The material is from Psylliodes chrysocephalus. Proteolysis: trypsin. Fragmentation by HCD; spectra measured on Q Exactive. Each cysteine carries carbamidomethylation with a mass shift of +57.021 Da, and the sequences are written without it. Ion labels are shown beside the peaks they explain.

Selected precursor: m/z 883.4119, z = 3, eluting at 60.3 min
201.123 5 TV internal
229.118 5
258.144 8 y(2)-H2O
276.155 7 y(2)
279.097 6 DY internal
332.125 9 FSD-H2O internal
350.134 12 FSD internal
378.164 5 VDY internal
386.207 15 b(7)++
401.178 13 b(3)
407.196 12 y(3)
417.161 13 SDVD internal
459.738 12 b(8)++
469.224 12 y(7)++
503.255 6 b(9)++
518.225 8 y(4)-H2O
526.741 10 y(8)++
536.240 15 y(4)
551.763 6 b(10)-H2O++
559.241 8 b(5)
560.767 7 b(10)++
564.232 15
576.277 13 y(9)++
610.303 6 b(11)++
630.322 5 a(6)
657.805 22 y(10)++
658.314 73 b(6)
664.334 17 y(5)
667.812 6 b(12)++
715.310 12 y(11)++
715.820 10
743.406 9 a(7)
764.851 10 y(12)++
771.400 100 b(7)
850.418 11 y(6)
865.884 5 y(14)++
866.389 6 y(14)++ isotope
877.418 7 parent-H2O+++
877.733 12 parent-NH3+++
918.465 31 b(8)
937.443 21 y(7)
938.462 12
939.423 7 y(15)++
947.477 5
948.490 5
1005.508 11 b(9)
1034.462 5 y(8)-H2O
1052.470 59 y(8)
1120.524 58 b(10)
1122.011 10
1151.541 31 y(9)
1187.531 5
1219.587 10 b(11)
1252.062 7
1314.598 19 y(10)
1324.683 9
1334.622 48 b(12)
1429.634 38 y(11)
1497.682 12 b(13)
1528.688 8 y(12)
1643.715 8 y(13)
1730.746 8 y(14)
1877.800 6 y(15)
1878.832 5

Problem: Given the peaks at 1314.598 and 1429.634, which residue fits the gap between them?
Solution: The spacing of 115.036 matches aspartate (D), whose residue mass is 115.027.

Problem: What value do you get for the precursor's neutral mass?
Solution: Multiplying (m/z − 1.00728) by 3 gives a neutral mass of 2647.214 Da.

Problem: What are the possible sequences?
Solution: REDGTVIFSDVDYVDSWKEMEK (99%)

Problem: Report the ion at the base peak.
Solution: Ion: b(7). m/z: 771.400. Corresponds to the first 7 residues (REDGTVI), charge 1+.